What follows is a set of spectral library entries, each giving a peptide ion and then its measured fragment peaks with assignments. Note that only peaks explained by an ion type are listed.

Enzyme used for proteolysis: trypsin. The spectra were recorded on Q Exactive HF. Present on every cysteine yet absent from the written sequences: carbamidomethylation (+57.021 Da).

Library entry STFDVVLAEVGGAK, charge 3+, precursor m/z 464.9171
120.081/88.1 Imm-F
129.102/65.4 y(1)-H2O
130.086/19.0 y(1)-NH3
147.113/50.6 y(1)
161.092/18.8 a(2)
189.086/46.9 b(2)
201.087/15.6 int AE
201.123/17.5 y(2)-NH3
218.150/11.3 y(2)
263.101/14.6 int FD
275.172/11.6 y(3)
318.143/15.2 b(3)-H2O
332.192/96.4 y(4)
362.170/13.9 int FDV
431.262/78.3 y(5)
432.260/11.5 y(5) M+1
451.180/57.8 b(4)
560.302/48.4 y(6)
631.338/100.0 y(7)
744.420/54.1 y(8)
Conf.: very high

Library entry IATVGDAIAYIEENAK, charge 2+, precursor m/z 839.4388
129.102/20.0 y(1)-H2O
136.075/21.7 Imm-Y
147.112/14.5 y(1)
157.134/42.3 a(2)
173.092/20.3 int AT
185.128/91.8 b(2)
201.123/26.4 y(2)-NH3
244.092/17.5 int EN
268.165/100.0 b(3)-H2O
272.122/13.6 int VGD
286.176/54.3 b(3)
315.165/18.2 y(3)-NH3
329.180/14.2 int ATVG
332.193/37.2 y(3)
343.159/11.9 int VGDA
348.190/13.2 int IAY
357.174/12.6 int GDAI
367.234/20.7 b(4)-H2O
443.222/13.4 y(4)-H2O
444.206/12.7 y(4)-NH3
461.233/36.5 y(4)
539.280/13.0 b(6)-H2O
573.256/12.4 y(5)-NH3
590.277/55.2 y(5)
610.312/13.8 b(7)-H2O
628.328/12.1 b(7)
703.364/41.8 y(6)
866.422/47.8 y(7)
937.462/81.9 y(8)
1050.547/34.2 y(9)
1121.578/14.7 y(10)
1236.598/13.5 y(11)
1293.633/49.9 y(12)
Conf.: very high

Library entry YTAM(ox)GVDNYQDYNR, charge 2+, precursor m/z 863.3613
136.076/47.8 Imm-Y
175.119/15.0 y(1)
205.064/10.1 int M(ox)G
219.079/13.1 int AM(ox)
230.080/10.6 int DN
237.122/14.3 a(2)
247.107/42.2 b(2)-H2O
265.118/9.3 b(2)
318.145/45.5 b(3)-H2O
452.221/48.8 y(3)
567.251/35.4 y(4)
678.287/8.0 y(5)-NH3
695.307/29.9 y(5)
858.369/26.6 y(6)
859.360/7.4 y(6) M+1
972.417/55.5 y(7)
1087.442/100.0 y(8)
1186.504/25.9 y(9)
1243.524/67.7 y(10)
1326.550/12.5 y(11)-CH4SO
Conf.: very high

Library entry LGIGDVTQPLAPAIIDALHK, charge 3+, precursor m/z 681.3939
141.102/29.7 int AP-CO
147.112/12.8 y(1)
169.098/57.7 int AP
171.113/10.5 b(2)
183.149/39.3 int PL-CO
211.144/38.4 int PL
230.112/10.0 int TQ
266.160/12.0 y(2)-H2O
282.181/56.0 int PLA
284.170/27.2 y(2)
438.231/21.6 b(5)-H2O
456.244/10.7 b(5)
468.291/24.4 y(4)
489.291/57.4 y(9)++
510.288/11.8 int PAIID
555.308/10.3 b(6)
581.327/24.4 int PAIIDA
583.319/33.9 y(5)
638.350/6.9 b(7)-H2O
696.401/45.5 y(6)
766.406/32.3 b(8)-H2O
767.395/21.9 b(8)-NH3
784.421/76.2 b(8)
809.483/28.8 y(7)
880.517/30.3 y(8)
959.570/7.8 y(9)-H2O
977.577/100.0 y(9)
1048.606/25.3 y(10)
1258.750/27.3 y(12)
Conf.: very high

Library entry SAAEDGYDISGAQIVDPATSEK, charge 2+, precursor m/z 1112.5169
159.076/10.3 b(2)
201.086/9.0 int AE
230.114/11.5 b(3)
270.144/2.3 int PAT
316.113/6.2 int AED
336.117/7.2 int DGY
344.154/4.5 int SGAQ
359.154/6.1 b(4)
363.186/12.1 y(3)
451.142/6.7 int DGYD
456.169/2.1 b(5)-H2O
464.235/12.6 y(4)
474.182/5.5 b(5)
486.224/2.9 int PATSE
513.193/6.7 b(6)-H2O
535.269/2.5 y(5)
614.311/8.5 y(6)-H2O
632.324/100.0 y(6)
747.351/23.0 y(7)
791.288/3.9 b(8)-H2O
809.287/4.1 b(8)
846.418/13.2 y(8)
959.503/11.0 y(9)
1070.531/2.1 y(10)-NH3
1087.553/4.1 y(10)
1158.588/4.9 y(11)
1215.627/12.5 y(12)
1302.655/20.9 y(13)
1415.719/5.0 y(14)
1530.765/7.1 y(15)
Conf.: very high

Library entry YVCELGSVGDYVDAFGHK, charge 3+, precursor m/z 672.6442
147.113/26.1 y(1)
159.077/7.1 int DA-CO
171.112/9.1 int LG
187.071/11.7 int DA
187.107/9.7 int SV
195.088/10.0 int GH
235.144/100.0 a(2)
258.143/7.5 int LGS
262.085/32.8 int CE-CO
263.139/23.8 b(2)
284.171/27.5 y(2)
290.079/66.8 int CE
341.190/12.5 y(3)
403.163/29.3 int CEL
423.167/10.0 b(3)
488.257/13.2 y(4)
552.208/9.4 b(4)
559.302/40.5 y(5)
674.327/63.0 y(6)
773.394/23.0 y(7)
791.343/9.2 b(7)-H2O
936.463/12.4 y(8)
1051.479/8.7 y(9)
1108.496/54.9 y(10)
1351.609/9.6 y(13)
Conf.: very high